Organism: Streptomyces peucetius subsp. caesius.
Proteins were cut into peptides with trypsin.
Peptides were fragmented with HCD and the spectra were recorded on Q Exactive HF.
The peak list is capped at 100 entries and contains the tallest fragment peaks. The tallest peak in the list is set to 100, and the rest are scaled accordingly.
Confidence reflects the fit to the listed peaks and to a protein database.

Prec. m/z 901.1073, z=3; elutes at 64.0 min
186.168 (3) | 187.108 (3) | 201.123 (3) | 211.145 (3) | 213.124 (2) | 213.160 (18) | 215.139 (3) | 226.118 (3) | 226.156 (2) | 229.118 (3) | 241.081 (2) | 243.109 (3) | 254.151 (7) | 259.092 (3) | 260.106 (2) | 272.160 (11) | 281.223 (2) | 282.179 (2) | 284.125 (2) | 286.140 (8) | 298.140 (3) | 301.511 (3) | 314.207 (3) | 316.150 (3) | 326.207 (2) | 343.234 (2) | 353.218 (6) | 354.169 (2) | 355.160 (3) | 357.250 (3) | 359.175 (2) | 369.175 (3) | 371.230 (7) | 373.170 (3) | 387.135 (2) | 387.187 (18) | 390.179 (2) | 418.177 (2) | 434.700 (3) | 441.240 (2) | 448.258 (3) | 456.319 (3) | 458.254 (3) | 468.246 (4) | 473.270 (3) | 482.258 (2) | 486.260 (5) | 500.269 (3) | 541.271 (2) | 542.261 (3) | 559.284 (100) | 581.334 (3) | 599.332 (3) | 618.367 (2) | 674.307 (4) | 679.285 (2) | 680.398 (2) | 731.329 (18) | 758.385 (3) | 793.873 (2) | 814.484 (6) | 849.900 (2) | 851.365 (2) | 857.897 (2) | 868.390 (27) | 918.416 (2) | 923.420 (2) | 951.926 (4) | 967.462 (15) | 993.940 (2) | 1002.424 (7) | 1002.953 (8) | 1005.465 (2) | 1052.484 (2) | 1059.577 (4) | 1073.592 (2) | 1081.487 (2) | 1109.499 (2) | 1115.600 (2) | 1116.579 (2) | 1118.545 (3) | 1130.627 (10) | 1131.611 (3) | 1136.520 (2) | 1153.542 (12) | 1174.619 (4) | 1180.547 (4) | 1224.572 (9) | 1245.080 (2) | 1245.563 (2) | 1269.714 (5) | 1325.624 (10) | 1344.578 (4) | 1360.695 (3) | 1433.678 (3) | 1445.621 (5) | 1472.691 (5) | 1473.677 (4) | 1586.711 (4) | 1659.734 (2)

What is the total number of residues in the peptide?
Residues: 25.

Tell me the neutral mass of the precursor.
With 1.00728 as the proton mass, (m/z − 1.00728) × 3 = 2700.300 Da.

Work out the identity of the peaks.
559.284  y5
674.307  y6
731.329  y7
868.390  y8
434.700  y8^2
967.462  y9
1153.542  y10
1224.572  y11
1325.624  y12
1472.691  y13
1586.711  y14
793.873  y14^2
857.897  y15^2
923.420  y16^2
951.926  y17^2
1109.499  y20^2
1245.080  y23^2
213.160  b2
314.207  b3
371.230  b4
599.332  b6
541.271  y5-18
542.261  y5-17
851.365  y8-17
1136.520  y10-17
993.940  y18-17^2
353.218  b4-18
581.334  b6-18
680.398  b7-18
343.234  a4
201.123  internal VT
215.139  internal LT
229.118  internal LD
243.109  internal QN
254.151  internal LTG-18
260.106  internal MQ
272.160  internal LTG
286.140  internal GLD
298.140  internal DVT-18
316.150  internal DVT
373.170  internal DVTG
387.187  internal TGLD
390.179  internal QNF
418.177  internal TGMQ

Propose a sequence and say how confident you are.
VLTGLDVTGMQNFTAWVHGDPSAER, 0.99

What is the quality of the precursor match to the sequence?
Expected m/z 901.1061; deviation +1.3 ppm.